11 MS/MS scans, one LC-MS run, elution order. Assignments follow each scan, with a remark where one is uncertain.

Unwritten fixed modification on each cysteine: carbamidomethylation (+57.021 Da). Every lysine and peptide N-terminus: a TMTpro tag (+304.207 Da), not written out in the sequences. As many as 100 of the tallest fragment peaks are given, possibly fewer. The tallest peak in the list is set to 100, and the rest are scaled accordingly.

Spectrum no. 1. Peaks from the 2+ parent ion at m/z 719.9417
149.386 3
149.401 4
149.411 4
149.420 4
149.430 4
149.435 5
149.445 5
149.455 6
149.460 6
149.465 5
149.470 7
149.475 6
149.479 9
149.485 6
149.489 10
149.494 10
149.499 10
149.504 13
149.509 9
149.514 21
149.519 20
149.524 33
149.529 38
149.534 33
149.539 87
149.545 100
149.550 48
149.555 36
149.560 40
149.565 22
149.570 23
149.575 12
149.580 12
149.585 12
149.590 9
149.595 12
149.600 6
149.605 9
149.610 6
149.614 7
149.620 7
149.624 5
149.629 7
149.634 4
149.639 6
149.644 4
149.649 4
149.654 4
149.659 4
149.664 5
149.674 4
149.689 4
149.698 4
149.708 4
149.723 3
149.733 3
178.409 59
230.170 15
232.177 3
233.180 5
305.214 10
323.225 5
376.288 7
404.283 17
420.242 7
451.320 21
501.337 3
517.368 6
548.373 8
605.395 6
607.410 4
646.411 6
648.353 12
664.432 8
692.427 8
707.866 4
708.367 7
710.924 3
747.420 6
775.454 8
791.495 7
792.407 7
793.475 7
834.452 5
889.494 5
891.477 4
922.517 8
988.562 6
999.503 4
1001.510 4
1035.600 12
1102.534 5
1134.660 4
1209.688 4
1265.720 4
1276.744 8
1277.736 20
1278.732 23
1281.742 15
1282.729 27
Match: VIEEGGVK (highly likely)
Formula: C52[13C]14H113N11[15N]4O19; Precursor error: +0.0 ppm; Backbone bonds with an ion: 7 of 7; Organism: Homo sapiens; Residues whose order the peaks leave open: none
Ion assignments: 451.320: y(1) +K, 607.410: y(3) +GV, 664.432: y(4) +G, 793.475: y(5) +E, 922.517: y(6) +E, 1035.600: y(7) +I, 404.283: b(1) +V, 517.368: b(2) +I, 646.411: b(3) +E, 775.454: b(4) +E, 889.494: b(6) +GG, 988.562: b(7) +V, 376.288: a(1), 305.214: whole tag

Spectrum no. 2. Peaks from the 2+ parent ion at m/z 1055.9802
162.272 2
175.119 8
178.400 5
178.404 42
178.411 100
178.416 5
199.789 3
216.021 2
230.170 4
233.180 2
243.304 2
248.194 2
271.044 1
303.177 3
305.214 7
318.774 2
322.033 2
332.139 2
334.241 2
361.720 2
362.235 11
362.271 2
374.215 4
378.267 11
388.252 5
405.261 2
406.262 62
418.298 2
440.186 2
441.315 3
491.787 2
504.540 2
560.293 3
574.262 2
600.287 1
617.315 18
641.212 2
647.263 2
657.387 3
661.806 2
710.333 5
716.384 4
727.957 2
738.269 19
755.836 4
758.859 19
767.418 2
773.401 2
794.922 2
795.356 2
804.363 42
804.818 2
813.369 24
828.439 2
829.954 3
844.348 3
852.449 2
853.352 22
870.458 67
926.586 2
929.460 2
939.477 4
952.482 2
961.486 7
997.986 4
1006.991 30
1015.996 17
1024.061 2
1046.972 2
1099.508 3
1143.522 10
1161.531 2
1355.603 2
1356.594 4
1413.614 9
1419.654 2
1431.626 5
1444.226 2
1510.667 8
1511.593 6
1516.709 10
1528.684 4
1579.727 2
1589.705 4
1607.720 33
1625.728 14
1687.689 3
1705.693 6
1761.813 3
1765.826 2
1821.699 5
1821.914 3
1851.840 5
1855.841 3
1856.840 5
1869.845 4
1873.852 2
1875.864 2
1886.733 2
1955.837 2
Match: TPPGPCCS[Phospho]PGVGWAQR (almost certain)
Formula: C81[13C]7H137N24[15N]2O28PS2; Precursor error: +0.4 ppm; Backbone bonds with an ion: 12 of 15; Organism: Homo sapiens; Residues whose order the peaks leave open: P5-S8
Ion assignments: 175.119: y(1) +R, 303.177: y(2) +Q, 374.215: y(3) +A, 560.293: y(4) +W, 617.315: y(5) +G, 716.384: y(6) +V, 773.401: y(7) +G, 870.458: y(8) +P, 1511.593: y(13), 804.818: y(14) 2+ +P, 1705.693: y(15) +P, 853.352: y(15) 2+, 406.262: b(1) +T, 657.387: b(4) +PPG, 600.287: y(5)-NH3, 939.477: y(9)-H3PO4, 1099.508: y(10)-H3PO4, 1356.594: y(12)-H3PO4, 1413.614: y(13)-H3PO4, 1510.667: y(14)-H3PO4, 755.836: y(14)-H3PO4 2+, 1607.720: y(15)-H3PO4, 1687.689: y(15)-H2O, 804.363: y(15)-H3PO4 2+, 844.348: y(15)-H2O 2+, 1143.522: b(8)-H3PO4, 378.267: a(1), 1006.991: p-H3PO4 2+, 1046.972: p-H2O 2+, 305.214: whole tag

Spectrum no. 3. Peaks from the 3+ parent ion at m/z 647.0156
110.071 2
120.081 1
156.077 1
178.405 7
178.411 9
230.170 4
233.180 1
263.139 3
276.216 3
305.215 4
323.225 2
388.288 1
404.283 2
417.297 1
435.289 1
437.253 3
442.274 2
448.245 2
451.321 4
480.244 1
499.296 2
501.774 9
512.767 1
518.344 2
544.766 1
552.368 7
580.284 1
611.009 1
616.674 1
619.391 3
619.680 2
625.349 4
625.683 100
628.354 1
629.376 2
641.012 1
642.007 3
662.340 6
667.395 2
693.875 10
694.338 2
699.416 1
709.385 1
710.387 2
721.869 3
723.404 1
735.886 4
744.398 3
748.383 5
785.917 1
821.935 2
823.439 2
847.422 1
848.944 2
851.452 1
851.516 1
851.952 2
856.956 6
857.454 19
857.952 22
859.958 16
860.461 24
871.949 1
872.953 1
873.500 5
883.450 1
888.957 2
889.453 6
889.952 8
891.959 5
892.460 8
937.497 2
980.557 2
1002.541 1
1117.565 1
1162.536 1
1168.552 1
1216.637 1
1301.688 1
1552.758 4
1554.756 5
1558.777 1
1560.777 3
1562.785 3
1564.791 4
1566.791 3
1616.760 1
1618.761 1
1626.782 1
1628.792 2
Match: M[Oxidation]TGLVDEAIDTK with a sodium ion in place of a proton (+21.982 Da); the site is not settled (about even)
Ion assignments: 451.321: y(1) +K, 552.368: y(2) +T, 667.395: y(3) +D, 851.516: y(5) +AI, 1002.541: y(6) +E[Cation:Na], 501.774: y(6) 2+, 1117.565: y(7) +D, 1216.637: y(8) +V, 693.875: y(10) 2+ +GL, 744.398: y(11) 2+ +T, 723.404: b(4), 937.497: b(6) +VD, 735.886: y(11)-NH3 2+, 873.500: b(6)-CH4SO, 625.683: p-CH4SO 3+, 641.012: p-H2O 3+, 305.215: whole tag

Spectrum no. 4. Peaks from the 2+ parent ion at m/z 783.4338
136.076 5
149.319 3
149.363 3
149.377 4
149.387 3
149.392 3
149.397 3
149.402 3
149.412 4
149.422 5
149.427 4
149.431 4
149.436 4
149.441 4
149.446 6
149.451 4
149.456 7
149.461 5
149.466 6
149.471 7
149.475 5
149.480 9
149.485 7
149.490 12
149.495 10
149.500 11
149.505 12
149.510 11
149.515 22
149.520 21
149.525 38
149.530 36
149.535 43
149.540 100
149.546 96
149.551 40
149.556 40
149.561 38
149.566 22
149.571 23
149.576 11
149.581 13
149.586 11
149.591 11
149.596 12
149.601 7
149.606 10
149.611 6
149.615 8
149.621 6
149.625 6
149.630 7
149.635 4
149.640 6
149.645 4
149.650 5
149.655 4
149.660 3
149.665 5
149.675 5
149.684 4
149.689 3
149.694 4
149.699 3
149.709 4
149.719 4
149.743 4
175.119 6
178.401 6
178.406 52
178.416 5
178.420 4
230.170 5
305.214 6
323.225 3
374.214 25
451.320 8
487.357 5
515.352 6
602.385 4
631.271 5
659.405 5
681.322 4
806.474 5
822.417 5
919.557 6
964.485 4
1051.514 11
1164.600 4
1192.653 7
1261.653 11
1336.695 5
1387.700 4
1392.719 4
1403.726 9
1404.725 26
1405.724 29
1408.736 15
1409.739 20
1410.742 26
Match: PISGFITGDQAR (highly likely)
Formula: C63[13C]7H113N17[15N]2O21; Precursor error: -0.2 ppm; Backbone bonds with an ion: 8 of 11; Organism: Homo sapiens; Residues whose order the peaks leave open: T7-D9, Q10-A11
Ion assignments: 175.119: y(1) +R, 374.214: y(3) +QA, 964.485: y(9), 1051.514: y(10) +S, 1164.600: y(11) +I, 515.352: b(2) +PI, 602.385: b(3) +S, 659.405: b(4) +G, 806.474: b(5) +F, 919.557: b(6) +I, 1192.653: b(9) +TGD, 487.357: a(2), 305.214: whole tag

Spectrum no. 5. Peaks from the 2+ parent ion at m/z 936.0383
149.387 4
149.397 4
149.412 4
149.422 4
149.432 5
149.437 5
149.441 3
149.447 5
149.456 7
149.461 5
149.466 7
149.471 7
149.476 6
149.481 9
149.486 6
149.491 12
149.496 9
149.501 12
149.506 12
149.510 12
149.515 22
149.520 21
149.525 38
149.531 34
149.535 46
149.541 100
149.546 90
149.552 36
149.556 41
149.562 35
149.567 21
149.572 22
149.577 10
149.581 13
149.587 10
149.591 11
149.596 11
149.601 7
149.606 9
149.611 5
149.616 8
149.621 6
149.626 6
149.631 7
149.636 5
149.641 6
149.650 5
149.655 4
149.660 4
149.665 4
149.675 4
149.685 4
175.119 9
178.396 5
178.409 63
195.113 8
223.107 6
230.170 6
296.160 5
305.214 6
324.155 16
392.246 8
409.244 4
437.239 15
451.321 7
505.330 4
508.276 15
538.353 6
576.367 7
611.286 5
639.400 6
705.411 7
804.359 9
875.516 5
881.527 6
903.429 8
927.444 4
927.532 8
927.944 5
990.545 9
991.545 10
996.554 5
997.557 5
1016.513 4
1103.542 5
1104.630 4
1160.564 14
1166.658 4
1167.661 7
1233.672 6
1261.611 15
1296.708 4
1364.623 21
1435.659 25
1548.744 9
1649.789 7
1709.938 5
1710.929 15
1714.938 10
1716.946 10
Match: SLAEGIDLETSK (highly likely)
Formula: C69[13C]14H141N15[15N]4O28; Precursor error: +4.1 ppm; Backbone bonds with an ion: 9 of 11; Organism: Homo sapiens; Residues whose order the peaks leave open: G5-I6, L8-E9
Ion assignments: 451.321: y(1) +K, 538.353: y(2) +S, 639.400: y(3) +T, 881.527: y(5) +LE, 996.554: y(6) +D, 1166.658: y(8) +GI, 392.246: b(1) +S, 505.330: b(2) +L, 576.367: b(3) +A, 705.411: b(4) +E, 875.516: b(6) +GI, 990.545: b(7) +D, 305.214: whole tag, 991.545: b(7) 13C, 997.557: y(6) 13C

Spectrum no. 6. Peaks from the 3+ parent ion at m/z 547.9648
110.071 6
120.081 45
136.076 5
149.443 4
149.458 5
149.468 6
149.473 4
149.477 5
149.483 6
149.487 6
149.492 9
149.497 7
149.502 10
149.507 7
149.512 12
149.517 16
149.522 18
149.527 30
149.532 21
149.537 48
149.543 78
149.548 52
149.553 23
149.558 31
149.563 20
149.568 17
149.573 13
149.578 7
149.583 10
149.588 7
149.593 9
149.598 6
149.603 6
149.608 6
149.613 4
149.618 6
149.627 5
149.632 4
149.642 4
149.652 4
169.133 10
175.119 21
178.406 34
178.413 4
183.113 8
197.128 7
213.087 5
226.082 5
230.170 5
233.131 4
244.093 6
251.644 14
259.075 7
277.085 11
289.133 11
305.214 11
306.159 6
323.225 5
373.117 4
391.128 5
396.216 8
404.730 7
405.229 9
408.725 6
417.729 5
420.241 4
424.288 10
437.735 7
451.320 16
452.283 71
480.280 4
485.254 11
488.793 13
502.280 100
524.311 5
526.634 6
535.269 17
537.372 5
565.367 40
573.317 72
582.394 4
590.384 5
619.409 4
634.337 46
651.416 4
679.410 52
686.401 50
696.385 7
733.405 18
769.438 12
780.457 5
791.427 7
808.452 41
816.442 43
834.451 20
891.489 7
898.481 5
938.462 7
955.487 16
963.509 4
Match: FLNEM[Oxidation]IAPVMR isolated at M+1 (almost certain)
Formula: C67[13C]7H122N16[15N]2O19S2; Backbone bonds with an ion: 10 of 10; Organism: Homo sapiens; Residues whose order the peaks leave open: none
Ion assignments: 175.119: y(1) +R, 306.159: y(2) +M, 405.229: y(3) +V, 502.280: y(4) +P, 251.644: y(4) 2+, 573.317: y(5) +A, 686.401: y(6) +I, 452.283: b(1) +F, 565.367: b(2) +L, 679.410: b(3) +N, 808.452: b(4) +E, 955.487: b(5) +M[Oxidation], 289.133: y(2)-NH3, 485.254: y(4)-NH3, 769.438: y(7)-CH4SO, 898.481: y(8)-CH4SO, 791.427: b(4)-NH3, 891.489: b(5)-CH4SO, 938.462: b(5)-NH3, 424.288: a(1), 537.372: a(2), 651.416: a(3), 780.457: a(4), 373.117: int NEM[Oxidation]-H2O, 391.128: int NEM[Oxidation], 120.081: F immonium, 305.214: whole tag

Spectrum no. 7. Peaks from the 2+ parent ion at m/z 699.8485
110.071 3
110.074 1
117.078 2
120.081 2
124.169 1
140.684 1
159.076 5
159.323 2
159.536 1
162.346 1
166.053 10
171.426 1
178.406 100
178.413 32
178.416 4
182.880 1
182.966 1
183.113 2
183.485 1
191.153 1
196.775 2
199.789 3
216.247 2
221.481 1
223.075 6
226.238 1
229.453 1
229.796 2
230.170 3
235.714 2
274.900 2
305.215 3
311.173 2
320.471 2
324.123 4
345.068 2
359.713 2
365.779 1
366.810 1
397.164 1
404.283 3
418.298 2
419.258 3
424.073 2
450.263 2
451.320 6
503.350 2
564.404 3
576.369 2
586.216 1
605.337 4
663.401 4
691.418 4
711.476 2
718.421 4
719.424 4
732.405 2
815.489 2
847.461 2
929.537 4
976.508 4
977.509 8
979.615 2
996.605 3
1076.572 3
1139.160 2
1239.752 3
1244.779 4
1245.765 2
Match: NWIEEVTGM[Oxidation] (highly likely)
Formula: C55[13C]7H96N12[15N]2O20S; Precursor error: +0.2 ppm; Backbone bonds with an ion: 8 of 8; Organism: Homo sapiens; Residues whose order the peaks leave open: none
Ion assignments: 166.053: y(1) +M[Oxidation], 223.075: y(2) +G, 324.123: y(3) +T, 419.258: b(1) +N, 605.337: b(2) +W, 718.421: b(3) +I, 847.461: b(4) +E, 976.508: b(5) +E, 159.076: y(2)-CH4SO, 305.215: whole tag

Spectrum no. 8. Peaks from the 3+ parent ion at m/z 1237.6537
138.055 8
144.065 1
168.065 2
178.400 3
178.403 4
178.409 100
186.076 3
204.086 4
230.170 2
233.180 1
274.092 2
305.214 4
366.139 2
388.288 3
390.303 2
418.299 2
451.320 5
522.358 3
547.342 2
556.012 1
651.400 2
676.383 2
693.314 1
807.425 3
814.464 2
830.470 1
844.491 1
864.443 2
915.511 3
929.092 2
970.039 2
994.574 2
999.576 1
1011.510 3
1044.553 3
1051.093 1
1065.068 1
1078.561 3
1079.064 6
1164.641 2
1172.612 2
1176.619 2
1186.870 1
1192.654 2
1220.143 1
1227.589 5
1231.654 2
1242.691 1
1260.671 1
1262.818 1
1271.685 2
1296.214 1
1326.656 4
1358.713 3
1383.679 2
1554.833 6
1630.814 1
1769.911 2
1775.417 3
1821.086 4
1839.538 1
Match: LEEMGFTDVGPENKPVSVQETYEAK isolated at M+1 (almost certain)
Formula: C146[13C]21H264N32[15N]6O53S; Backbone bonds with an ion: 20 of 24; Organism: Homo sapiens; Residues whose order the peaks leave open: T7-D8, P11-E12, N13-K14, P15-V16
Ion assignments: 451.320: y(1) +K, 522.358: y(2) +A, 651.400: y(3) +E, 814.464: y(4) +Y, 915.511: y(5) +T, 1044.553: y(6) +E, 1172.612: y(7) +Q, 1271.685: y(8) +V, 1358.713: y(9) +S, 1554.833: y(11) +PV, 1051.093: y(13) 2+ +NK, 1192.654: y(16) 2+ +GPE, 418.299: b(1) +L, 547.342: b(2) +E, 676.383: b(3) +E, 807.425: b(4) +M, 864.443: b(5) +G, 1011.510: b(6) +F, 1227.589: b(8) +TD, 1326.656: b(9) +V, 1383.679: b(10) +G, 1078.561: b(14) 2+, 1176.619: b(16) 2+ +PV, 1220.143: b(17) 2+ +S, 1260.671: b(18)-H2O 2+, 390.303: a(1), 1231.654: p-NH3 3+, 305.214: whole tag, 1079.064: b(14) 2+ 13C

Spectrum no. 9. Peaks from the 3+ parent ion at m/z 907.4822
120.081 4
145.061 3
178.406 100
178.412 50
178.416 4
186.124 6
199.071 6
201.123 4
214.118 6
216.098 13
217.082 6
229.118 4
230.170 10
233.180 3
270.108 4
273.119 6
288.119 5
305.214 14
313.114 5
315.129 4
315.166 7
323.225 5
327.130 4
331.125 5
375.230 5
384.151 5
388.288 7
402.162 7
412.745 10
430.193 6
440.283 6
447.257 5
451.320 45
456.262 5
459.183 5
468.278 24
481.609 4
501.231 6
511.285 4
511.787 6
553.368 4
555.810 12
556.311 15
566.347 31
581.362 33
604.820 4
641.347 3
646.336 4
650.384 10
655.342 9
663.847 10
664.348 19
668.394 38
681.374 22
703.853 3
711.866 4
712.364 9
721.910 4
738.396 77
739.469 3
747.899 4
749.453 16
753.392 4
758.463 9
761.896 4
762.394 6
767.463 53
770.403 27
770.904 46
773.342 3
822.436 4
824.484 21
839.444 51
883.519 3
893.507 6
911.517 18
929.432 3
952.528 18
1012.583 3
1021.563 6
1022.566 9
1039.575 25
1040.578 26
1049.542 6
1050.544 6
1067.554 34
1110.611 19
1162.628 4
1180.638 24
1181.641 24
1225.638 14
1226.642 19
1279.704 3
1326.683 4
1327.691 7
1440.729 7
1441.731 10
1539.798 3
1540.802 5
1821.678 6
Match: YISVGSQADTNVIDLTGDDK isolated at M+1 (almost certain)
Formula: C105[13C]14H193N25[15N]4O42; Backbone bonds with an ion: 19 of 19; Organism: Homo sapiens; Residues whose order the peaks leave open: none
Ion assignments: 451.320: y(1) +K, 566.347: y(2) +D, 681.374: y(3) +D, 738.396: y(4) +G, 839.444: y(5) +T, 952.528: y(6) +L, 1067.554: y(7) +D, 1180.638: y(8) +I, 1279.704: y(9) +V, 747.899: y(11) 2+ +TN, 468.278: b(1) +Y, 581.362: b(2) +I, 668.394: b(3) +S, 767.463: b(4) +V, 824.484: b(5) +G, 911.517: b(6) +S, 1039.575: b(7) +Q, 1110.611: b(8) +A, 1225.638: b(9) +D, 1326.683: b(10) +T, 1440.729: b(11) +N, 1539.798: b(12) +V, 664.348: y(3)-NH3, 1049.542: y(7)-H2O, 1162.628: y(8)-H2O, 650.384: b(3)-H2O, 749.453: b(4)-H2O, 893.507: b(6)-H2O, 1021.563: b(7)-H2O, 440.283: a(1), 553.368: a(2), 739.469: a(4), 883.519: a(6), 145.061: int GS, 186.124: int NV-CO, 199.071: int DT-H2O, 201.123: int IS, 214.118: int NV, 216.098: int SQ, 217.082: int DT, 229.118: int ID, 270.108: int ADT-H2O, 273.119: int GSQ, 288.119: int ADT, 313.114: int DTN-H2O, 315.129: int QAD, 315.166: int TNV, 331.125: int DTN, 402.162: int SQAD, 430.193: int DTNV, 305.214: whole tag, 1022.566: b(7)-H2O 13C, 1040.578: b(7) 13C, 1050.544: y(7)-H2O 13C, 1181.641: y(8) 13C, 1226.642: b(9) 13C, 1327.691: b(10) 13C, 1441.731: b(11) 13C, 1540.802: b(12) 13C

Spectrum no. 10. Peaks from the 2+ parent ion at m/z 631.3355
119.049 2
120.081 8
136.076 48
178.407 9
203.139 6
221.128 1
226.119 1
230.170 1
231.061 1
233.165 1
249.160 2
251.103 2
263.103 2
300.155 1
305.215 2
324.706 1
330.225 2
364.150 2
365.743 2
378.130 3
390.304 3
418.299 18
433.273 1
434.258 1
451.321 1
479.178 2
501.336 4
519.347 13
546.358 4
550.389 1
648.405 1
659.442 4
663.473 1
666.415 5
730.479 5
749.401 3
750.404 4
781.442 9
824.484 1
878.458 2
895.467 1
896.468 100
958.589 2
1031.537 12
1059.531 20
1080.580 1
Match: ITFDDYIA (almost certain)
Formula: C53[13C]7H89N9[15N]2O18; Precursor error: +0.1 ppm; Backbone bonds with an ion: 6 of 7; Organism: Homo sapiens; Residues whose order the peaks leave open: I7-A8
Ion assignments: 203.139: y(2) +IA, 418.299: b(1) +I, 519.347: b(2) +T, 666.415: b(3) +F, 781.442: b(4) +D, 896.468: b(5) +D, 1059.531: b(6) +Y, 501.336: b(2)-H2O, 648.405: b(3)-H2O, 878.458: b(5)-H2O, 390.304: a(1), 1031.537: a(6), 231.061: int DD, 263.103: int FD, 364.150: int TFD, 378.130: int FDD, 479.178: int TFDD, 120.081: F immonium, 136.076: Y immonium, 305.215: whole tag

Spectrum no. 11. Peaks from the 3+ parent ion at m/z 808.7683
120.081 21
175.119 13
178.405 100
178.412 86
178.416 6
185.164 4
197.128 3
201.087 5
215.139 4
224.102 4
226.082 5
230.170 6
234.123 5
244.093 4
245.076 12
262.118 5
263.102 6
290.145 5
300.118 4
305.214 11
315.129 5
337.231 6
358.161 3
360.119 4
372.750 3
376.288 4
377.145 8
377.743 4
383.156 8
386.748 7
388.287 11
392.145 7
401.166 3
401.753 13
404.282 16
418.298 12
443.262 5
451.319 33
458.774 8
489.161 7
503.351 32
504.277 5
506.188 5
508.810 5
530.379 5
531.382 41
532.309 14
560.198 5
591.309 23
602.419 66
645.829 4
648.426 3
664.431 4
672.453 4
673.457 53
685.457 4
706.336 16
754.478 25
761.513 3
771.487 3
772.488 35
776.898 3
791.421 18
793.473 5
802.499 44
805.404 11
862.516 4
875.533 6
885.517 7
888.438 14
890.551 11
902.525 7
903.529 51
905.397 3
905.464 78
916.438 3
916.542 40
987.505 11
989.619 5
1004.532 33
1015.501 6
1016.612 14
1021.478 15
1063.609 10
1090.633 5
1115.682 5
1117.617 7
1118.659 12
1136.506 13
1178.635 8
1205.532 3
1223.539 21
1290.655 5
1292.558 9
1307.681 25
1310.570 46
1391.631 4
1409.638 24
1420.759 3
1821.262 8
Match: VVVAENFDEIVNN[Ammonia-loss]ENK (less likely); or VVVAENFDEIVNNEN[Ammonia-loss]K (less likely); or VVVAENFDEIVN[Ammonia-loss]NENK (less likely)
The fragments leave the site open.
Ion assignments, assuming the first: 451.319: y(1) +K, 791.421: y(4) +N[Ammonia-loss]EN, 905.464: y(5) +N, 1004.532: y(6) +V, 1117.617: y(7) +I, 404.282: b(1) +V, 503.351: b(2) +V, 602.419: b(3) +V, 673.457: b(4) +A, 802.499: b(5) +E, 916.542: b(6) +N, 1063.609: b(7) +F, 1178.635: b(8) +D, 1307.681: b(9) +E, 1420.759: b(10) +I, 888.438: y(5)-NH3, 987.505: y(6)-NH3, 1290.655: b(9)-NH3, 376.288: a(1), 315.129: int AEN, 358.161: int DEI, 377.145: int NFD, 392.145: int FDE, 506.188: int ENFD, 120.081: F immonium, 305.214: whole tag

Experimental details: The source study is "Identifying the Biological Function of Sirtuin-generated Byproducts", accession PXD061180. This one is from Homo sapiens. Experimental condition: strain: HCT116; material: cell lysate; extract: soluble fraction after 48-58 °C heat gradient; multiplexed treatments: water control, O-acetyl-ADP-ribose, ADP-ribose, nicotinamide, NAD, AMP (1 mM each). For digestion, trypsin was used. Measured on Orbitrap Fusion Lumos (HCD).